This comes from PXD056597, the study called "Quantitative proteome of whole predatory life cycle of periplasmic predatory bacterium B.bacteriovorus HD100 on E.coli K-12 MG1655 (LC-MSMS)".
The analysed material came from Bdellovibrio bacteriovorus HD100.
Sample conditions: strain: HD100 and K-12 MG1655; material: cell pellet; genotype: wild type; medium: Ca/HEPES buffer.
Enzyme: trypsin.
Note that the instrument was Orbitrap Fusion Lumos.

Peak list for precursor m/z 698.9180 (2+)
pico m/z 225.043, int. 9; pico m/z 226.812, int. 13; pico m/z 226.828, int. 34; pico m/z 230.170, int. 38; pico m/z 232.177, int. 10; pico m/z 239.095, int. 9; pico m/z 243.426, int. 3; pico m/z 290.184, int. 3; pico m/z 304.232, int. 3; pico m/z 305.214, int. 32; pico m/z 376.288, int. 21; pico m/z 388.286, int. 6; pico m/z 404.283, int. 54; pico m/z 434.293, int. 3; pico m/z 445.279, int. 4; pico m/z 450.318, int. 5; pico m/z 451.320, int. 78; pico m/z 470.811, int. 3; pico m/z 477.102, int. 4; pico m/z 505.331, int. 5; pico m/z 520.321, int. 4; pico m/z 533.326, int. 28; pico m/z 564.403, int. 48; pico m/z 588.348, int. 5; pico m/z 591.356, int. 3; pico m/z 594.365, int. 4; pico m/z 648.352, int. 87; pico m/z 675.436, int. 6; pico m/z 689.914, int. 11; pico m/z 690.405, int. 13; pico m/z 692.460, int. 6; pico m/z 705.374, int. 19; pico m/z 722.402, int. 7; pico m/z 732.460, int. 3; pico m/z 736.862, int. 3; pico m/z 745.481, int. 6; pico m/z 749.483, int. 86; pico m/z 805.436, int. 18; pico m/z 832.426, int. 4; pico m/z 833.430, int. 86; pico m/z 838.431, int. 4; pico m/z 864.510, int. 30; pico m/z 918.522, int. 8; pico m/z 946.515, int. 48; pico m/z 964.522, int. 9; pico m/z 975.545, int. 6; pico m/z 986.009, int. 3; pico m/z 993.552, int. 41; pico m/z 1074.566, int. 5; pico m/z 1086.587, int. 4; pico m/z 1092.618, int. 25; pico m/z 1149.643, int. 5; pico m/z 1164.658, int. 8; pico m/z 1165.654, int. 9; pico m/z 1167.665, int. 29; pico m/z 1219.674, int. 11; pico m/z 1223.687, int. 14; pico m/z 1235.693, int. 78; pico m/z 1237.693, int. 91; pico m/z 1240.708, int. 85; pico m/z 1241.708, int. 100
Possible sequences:
1. (tmtpro)-VEDGQIK(tmtpro) (very high, 99%)
Theoretical neutral mass: 1395.8219 Da
Share of listed intensity explained: 53%
Cleavages seen: 6 of 6
What each peak is: 305.21 is tag ion; 376.29 is a1; 404.28 is b1; 434.29 is y1-NH3; 451.32 is y1; 505.33 is a2; 533.33 is b2; 564.40 is y2; 648.35 is b3; 675.44 is y3-NH3; 689.91 is p-H2O++; 690.41 is p-NH3++; 692.46 is y3; 705.37 is b4; 732.46 is y4-NH3; 749.48 is y4; 805.44 is a5; 833.43 is b5; 864.51 is y5; 918.52 is a6; 946.52 is b6; 975.55 is y6-H2O; 993.55 is y6